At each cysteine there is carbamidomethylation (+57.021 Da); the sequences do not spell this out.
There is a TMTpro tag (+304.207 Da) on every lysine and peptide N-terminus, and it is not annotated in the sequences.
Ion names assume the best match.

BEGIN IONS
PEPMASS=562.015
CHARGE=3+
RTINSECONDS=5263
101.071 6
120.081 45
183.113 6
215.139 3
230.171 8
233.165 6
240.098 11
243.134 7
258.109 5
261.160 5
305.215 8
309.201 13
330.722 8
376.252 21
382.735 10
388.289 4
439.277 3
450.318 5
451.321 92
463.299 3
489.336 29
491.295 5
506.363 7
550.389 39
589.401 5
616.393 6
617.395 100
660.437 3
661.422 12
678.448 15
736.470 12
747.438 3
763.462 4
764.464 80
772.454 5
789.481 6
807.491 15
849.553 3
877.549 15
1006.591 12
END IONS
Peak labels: y1 +K 451.321, y2 +V 550.389, y3 +Q 678.448, y4 +E 807.491, b1 +A 376.252, b2 +L 489.336, b3 +Q 617.395, b4 +F 764.464, b5 +L 877.549, b6 +E 1006.591, y3-H2O 660.437, y3-NH3 661.422, y4-H2O 789.481, b4-NH3 747.438, a3 589.401, a4 736.470, a5 849.553, internal LE-CO 215.139, internal FL-CO 233.165, internal EQ-H2O 240.098, internal LE 243.134, internal EQ 258.109, internal FL 261.160, Imm-Q 101.071, Imm-F 120.081, intact tag 305.215
Call: ALQFLEQVK [0.99]
Modifications: only the fixed ones; Formula: C66[13C]14H132N14[15N]4O20; Monoisotopic mass: 1683.0216 Da; Bond coverage: 8 of 8; Source protein: T-complex protein 1 subunit zeta (Cct6a, P80317); Position in protein: 130-138; Species: Mus musculus

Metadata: The biological source of the sample is Mus musculus. Proteins were subjected to digestion with trypsin. Fragment spectra were generated by HCD and measured on Orbitrap Fusion Lumos.